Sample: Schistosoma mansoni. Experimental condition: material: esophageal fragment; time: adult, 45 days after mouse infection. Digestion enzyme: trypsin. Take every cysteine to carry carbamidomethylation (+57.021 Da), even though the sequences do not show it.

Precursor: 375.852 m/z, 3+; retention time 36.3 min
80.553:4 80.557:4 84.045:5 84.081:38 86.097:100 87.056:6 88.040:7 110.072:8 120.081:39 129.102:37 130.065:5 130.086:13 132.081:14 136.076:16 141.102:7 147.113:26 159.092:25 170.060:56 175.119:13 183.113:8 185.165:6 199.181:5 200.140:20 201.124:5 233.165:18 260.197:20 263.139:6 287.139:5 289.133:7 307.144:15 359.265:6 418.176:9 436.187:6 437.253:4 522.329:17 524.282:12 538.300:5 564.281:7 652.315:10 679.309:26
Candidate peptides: {"WFIDKECK": "confident, 99%"}
Matched intensity: 56% | Neutral mass: 1124.534 Da
Fragment matches: immonium E-H2O = 84.045, immonium K-NH3 = 84.081, immonium L/I = 86.097, immonium D = 88.040, immonium F = 120.081, y1-H2O = 129.102, y1-NH3 = 130.086, y1 = 147.113, immonium W = 159.092, y2-H2O = 289.133, y2 = 307.144, y3-H2O = 418.176, y3 = 436.187, y4 = 564.281, y5 = 679.309